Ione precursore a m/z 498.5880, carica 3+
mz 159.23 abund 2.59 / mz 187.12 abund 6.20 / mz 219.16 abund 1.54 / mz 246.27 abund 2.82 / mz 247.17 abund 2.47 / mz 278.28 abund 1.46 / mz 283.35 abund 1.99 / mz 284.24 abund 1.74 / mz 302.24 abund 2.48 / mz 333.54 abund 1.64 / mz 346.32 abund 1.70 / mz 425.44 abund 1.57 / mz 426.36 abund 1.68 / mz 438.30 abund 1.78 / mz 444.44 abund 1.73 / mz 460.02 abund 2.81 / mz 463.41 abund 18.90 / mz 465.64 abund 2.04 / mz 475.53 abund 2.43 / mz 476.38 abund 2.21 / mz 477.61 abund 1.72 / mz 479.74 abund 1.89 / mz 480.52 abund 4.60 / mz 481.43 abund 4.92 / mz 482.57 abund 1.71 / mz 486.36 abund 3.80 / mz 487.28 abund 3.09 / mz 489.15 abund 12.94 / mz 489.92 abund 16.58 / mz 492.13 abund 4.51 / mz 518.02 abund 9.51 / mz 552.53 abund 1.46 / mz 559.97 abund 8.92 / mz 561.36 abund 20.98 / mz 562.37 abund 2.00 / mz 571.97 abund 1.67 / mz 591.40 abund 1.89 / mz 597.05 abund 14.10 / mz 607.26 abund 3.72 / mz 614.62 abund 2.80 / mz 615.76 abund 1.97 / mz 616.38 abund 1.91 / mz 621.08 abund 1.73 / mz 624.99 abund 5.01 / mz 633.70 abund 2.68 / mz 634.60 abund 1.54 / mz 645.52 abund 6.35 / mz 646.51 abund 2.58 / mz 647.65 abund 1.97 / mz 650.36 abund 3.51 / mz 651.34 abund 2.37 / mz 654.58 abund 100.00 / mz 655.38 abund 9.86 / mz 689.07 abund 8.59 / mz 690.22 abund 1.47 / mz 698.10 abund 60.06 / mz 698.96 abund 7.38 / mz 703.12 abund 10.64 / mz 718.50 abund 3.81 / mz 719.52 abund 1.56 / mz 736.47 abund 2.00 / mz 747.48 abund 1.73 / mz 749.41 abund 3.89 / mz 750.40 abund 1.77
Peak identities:
246.27: y2
607.26: y5
736.47: y6
518.02: y9 2+
561.36: y10 2+
597.05: y11 2+
654.58: y12 2+
698.10: y13 2+
187.12: b2
302.24: b3
624.99: b12 2+
689.07: y13-H2O 2+
489.15: y8 2+ or a6
Rank 1: VSDASGKIEMTEVK
Estimated probability: 0.99
Theoretical neutral mass: 1492.7443 Da; Share of listed intensity explained: 58%; Backbone bonds with an ion: 8 of 13; Neutral mass: 1492.742 Da

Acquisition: Material from Magallana gigas was analysed. Sample conditions: material: gill mitochondria; extract: phosphoprotein-enriched mitochondrial proteins. Digestion was done with trypsin. Low-resolution MS/MS; allow 0.5 m/z on fragment masses.